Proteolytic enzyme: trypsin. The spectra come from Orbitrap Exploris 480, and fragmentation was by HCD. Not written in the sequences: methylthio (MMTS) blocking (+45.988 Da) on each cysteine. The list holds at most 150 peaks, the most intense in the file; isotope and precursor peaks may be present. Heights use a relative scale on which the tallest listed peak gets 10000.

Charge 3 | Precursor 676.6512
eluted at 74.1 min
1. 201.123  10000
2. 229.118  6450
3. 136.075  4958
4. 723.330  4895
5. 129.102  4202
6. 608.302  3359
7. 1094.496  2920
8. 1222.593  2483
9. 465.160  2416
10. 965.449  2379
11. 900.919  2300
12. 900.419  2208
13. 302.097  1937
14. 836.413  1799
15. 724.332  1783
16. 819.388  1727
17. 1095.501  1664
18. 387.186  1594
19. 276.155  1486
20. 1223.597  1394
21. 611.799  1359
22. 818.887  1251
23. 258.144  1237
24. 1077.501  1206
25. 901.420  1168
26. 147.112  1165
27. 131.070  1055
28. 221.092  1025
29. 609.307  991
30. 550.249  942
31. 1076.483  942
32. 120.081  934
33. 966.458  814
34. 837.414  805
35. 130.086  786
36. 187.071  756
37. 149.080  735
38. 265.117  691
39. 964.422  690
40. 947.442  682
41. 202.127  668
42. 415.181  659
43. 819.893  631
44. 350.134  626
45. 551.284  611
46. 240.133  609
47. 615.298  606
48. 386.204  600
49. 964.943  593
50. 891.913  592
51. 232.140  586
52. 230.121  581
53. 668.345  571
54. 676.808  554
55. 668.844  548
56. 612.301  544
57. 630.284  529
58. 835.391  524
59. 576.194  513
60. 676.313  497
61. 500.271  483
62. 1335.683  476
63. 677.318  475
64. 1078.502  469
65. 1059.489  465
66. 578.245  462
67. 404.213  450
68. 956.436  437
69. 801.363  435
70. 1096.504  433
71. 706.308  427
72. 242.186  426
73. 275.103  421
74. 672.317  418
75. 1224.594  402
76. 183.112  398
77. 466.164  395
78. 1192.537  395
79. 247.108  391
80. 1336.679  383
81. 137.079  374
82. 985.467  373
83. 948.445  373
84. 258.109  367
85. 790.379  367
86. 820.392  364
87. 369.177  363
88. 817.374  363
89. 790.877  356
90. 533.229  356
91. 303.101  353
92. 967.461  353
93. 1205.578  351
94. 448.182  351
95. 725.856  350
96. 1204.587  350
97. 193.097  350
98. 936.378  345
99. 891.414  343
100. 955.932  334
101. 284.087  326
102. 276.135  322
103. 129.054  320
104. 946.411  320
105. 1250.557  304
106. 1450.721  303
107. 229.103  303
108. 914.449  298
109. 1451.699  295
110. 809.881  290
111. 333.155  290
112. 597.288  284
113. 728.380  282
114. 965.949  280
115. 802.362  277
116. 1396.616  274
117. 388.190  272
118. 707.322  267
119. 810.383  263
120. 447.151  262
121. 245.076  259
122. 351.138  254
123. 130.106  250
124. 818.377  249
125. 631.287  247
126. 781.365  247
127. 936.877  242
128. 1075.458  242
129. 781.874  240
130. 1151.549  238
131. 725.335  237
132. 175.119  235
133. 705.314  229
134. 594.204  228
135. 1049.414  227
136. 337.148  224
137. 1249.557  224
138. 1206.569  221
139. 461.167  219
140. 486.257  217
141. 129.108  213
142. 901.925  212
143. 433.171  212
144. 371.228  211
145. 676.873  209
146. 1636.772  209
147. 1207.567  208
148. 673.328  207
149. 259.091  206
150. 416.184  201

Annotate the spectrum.
147.112 y1 | 276.155 y2 | 404.213 y3 | 551.284 y4 | 608.302 y5 | 723.330 y6 | 836.413 y7 | 965.449 y8 | 1094.496 y9 | 1222.593 y10 | 611.799 y10(2+) | 1335.683 y11 | 668.345 y11(2+) | 725.856 y12(2+) | 790.379 y13(2+) | 1636.772 y14 | 818.887 y14(2+) | 900.419 y15(2+) | 964.943 y16(2+) | 229.118 b2 | 578.245 b5 | 1192.537 b10 | 129.102 y1-18 | 130.086 y1-17 | 258.144 y2-18 | 386.204 y3-18 | 387.186 y3-17 | 705.314 y6-18 | 706.308 y6-17 | 819.388 y7-17 | 947.442 y8-18 | 1076.483 y9-18 | 1204.587 y10-18 | 1205.578 y10-17 | 781.365 y13-18(2+) | 809.881 y14-18(2+) | 891.414 y15-18(2+) | 891.913 y15-17(2+) | 955.932 y16-18(2+) | 956.436 y16-17(2+) | 201.123 a2 | 550.249 a5 | 187.071 GE internal | 193.097 YG-28 internal | 221.092 YG internal | 242.186 IK internal | 245.076 ED internal | 258.109 QE internal | 259.091 EE internal | 276.135 FQ internal | 284.087 GED-18 internal | 302.097 GED internal | 333.155 GFQ internal | 350.134 EYG internal | 371.228 IKE internal | 415.181 GEDI internal | 448.182 N[Deamidated]GFQ internal | 465.160 YGED internal | 486.257 EDIK internal | 500.271 IKEE internal | 120.081 Imm-F | 136.075 Imm-Y | 130.106 y1-18+i | 137.079 Imm-Y+i | 202.127 a2+i | 230.121 b2+i | 303.101 GED internal+i | 351.138 EYG internal+i | 388.190 y3-17+i | 416.184 GEDI internal+i | 466.164 YGED internal+i | 609.307 y5+i | 612.301 y10(2+)+i | 668.844 y11(2+)+i | 724.332 y6+i | 725.335 y6+2i | 790.877 y13(2+)+i | 810.383 y14-18(2+)+i | 820.392 y7-17+i | 837.414 y7+i | 900.919 y15(2+)+i | 901.420 y15(2+)+2i | 901.925 y15(2+)+3i | 948.445 y8-18+i | 966.458 y8+i | 967.461 y8+2i | 1095.501 y9+i | 1096.504 y9+2i | 1223.597 y10+i | 1224.594 y10+2i | 1336.679 y11+i

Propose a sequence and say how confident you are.
VEYGEDIKEELN[Deamidated]GFQEK 0.99

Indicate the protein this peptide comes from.
Uncharacterized protein (AXG93_163s1270, A0A176VCA7), residues 654 to 670.

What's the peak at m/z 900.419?
m/z 900.419, ion y15(2+), the last 15 residues (YGEDIKEELNGFQEK), charge 2+.

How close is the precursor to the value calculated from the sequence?
Computed m/z 676.6530, giving -2.6 ppm error.